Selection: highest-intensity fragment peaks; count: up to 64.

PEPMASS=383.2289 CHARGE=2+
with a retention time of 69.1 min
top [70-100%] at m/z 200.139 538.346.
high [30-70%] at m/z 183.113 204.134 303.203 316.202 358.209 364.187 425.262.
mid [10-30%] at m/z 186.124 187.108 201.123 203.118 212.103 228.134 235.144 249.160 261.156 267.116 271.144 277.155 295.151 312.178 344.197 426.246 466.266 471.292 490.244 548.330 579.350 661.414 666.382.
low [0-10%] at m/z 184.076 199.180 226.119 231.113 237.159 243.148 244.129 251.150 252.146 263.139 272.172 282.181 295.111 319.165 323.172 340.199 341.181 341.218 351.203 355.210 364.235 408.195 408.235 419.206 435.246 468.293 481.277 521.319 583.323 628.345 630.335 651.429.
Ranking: {"VSLYVGK": "firm"}
Theoretical neutral mass: 764.4432 Da | Matched intensity: 20% | Bonds covered: 5 of 6 | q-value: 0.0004 | Stretches of unproven order: G6-K7
Annotated peaks: 204.13: y2, 303.20: y3, 466.27: y4, 579.35: y5, 666.38: y6, 187.11: b2, 186.12: y2-H2O, 282.18: b3-H2O

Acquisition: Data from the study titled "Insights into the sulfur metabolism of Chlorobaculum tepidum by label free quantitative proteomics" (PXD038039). Organism of origin: Chlorobaculum tepidum TLS. The sample: material: whole cell lysate; time: 40 hours post incubation. Proteins were subjected to digestion with trypsin. Frag. method: HCD.